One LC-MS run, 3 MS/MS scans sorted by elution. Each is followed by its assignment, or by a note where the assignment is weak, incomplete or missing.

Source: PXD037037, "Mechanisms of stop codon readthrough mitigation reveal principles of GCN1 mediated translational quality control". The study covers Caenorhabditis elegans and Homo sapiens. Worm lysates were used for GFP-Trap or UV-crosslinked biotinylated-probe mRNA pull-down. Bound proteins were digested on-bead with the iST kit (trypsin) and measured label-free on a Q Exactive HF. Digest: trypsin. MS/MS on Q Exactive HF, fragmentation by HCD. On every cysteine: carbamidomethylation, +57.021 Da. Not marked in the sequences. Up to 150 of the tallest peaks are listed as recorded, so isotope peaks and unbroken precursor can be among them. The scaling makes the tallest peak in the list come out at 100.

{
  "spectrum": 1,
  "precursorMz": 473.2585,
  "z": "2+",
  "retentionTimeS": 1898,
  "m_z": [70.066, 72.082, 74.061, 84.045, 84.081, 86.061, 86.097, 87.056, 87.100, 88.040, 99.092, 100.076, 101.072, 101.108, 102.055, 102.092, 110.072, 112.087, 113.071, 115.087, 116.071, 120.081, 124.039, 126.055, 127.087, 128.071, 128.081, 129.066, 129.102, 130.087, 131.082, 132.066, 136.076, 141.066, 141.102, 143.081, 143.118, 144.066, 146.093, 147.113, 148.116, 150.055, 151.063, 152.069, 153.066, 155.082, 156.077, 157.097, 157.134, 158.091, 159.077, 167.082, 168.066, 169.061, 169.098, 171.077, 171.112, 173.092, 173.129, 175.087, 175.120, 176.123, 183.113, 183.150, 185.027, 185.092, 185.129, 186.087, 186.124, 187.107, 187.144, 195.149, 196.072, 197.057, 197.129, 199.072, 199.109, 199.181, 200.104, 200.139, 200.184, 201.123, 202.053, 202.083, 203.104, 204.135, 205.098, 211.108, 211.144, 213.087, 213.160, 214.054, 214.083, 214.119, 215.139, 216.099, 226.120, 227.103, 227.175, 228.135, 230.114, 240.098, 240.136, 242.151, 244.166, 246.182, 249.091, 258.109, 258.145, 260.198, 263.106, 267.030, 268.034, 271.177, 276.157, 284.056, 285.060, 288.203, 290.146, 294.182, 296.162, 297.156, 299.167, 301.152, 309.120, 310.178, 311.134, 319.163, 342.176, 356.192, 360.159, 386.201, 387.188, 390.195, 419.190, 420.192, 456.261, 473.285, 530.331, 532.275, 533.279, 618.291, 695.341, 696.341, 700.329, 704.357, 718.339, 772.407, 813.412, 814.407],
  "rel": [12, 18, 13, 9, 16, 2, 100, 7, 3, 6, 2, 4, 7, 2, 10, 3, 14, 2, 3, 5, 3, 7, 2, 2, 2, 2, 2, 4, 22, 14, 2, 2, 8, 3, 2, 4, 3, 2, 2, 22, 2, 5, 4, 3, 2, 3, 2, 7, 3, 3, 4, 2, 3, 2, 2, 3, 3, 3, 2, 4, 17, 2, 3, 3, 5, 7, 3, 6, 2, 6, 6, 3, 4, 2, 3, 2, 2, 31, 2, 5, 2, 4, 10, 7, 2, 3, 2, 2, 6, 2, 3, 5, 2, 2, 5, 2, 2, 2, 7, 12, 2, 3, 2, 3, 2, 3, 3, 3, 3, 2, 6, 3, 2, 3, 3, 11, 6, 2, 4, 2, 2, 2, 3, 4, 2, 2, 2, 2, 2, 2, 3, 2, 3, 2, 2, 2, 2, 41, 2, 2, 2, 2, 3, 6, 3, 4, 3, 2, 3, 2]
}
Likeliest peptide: unassigned

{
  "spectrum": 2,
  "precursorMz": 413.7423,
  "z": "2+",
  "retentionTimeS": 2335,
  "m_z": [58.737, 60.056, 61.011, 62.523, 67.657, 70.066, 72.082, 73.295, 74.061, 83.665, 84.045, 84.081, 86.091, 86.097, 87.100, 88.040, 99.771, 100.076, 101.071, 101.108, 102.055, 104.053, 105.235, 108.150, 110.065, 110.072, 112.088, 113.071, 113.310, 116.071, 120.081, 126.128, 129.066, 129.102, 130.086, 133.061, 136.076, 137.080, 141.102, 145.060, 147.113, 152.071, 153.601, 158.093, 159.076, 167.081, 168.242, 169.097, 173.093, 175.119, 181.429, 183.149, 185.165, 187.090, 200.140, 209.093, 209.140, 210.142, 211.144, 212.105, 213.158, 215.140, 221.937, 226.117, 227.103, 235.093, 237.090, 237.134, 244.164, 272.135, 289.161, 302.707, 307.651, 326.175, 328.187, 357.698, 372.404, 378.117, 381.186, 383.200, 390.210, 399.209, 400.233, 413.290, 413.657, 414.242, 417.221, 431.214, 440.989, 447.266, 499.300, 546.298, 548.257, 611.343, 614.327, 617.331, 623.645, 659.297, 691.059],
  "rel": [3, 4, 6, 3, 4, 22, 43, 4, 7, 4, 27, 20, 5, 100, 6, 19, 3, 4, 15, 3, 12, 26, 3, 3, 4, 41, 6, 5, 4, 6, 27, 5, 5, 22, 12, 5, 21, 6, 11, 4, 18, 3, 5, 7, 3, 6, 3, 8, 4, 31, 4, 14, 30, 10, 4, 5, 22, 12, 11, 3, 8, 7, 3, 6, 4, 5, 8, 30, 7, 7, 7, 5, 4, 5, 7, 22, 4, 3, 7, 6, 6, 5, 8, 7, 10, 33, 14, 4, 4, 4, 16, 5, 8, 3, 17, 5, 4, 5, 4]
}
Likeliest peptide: not identified

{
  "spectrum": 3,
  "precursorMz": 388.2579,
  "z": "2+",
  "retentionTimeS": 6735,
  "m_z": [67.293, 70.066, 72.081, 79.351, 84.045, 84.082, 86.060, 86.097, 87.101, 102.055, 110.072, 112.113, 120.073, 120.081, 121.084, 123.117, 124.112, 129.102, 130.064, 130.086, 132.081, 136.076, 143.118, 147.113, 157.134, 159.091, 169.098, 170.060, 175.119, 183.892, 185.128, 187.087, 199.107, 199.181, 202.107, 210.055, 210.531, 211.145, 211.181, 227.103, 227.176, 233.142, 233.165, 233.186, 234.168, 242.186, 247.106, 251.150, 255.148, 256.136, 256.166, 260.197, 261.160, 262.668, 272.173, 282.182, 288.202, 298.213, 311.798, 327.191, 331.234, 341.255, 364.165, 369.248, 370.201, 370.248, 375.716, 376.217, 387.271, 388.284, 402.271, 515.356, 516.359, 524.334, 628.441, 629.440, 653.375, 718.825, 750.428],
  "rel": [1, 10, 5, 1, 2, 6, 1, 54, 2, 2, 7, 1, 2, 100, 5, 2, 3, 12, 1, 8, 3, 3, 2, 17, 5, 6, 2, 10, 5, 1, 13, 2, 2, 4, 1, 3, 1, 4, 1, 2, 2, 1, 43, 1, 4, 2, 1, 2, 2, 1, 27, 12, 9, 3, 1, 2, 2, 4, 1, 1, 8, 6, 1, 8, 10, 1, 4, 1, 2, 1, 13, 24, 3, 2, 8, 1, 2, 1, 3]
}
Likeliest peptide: FLLAALK, 0.98
Calculated monoisotopic mass: 774.5004 Da
Mass error: +1.1 ppm
Backbone bonds with an ion: 6 of 6
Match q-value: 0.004
Peak identities: y1+ +K 147.113, y2+ +L 260.197, y3+ +A 331.234, y4+ +A 402.271, y5+ +L 515.356, y6+ +L 628.441, b2+ +FL 261.160, y1-H2O+ 129.102, y1-NH3+ 130.086, y2-H2O+ 242.186, a2+ 233.165, internal LA-CO 157.134, internal LA 185.128, internal LL-CO 199.181, internal LL 227.176, internal LAA 256.166, internal LLA 298.213, internal LLAA 369.248, K-NH3 immonium 84.082, L/I immonium 86.097, F immonium 120.081, L/I immonium isotope 87.101, F immonium isotope 121.084, a2+ isotope 234.168, internal LLAA isotope 370.248, y5+ isotope 516.359, y6+ isotope 629.440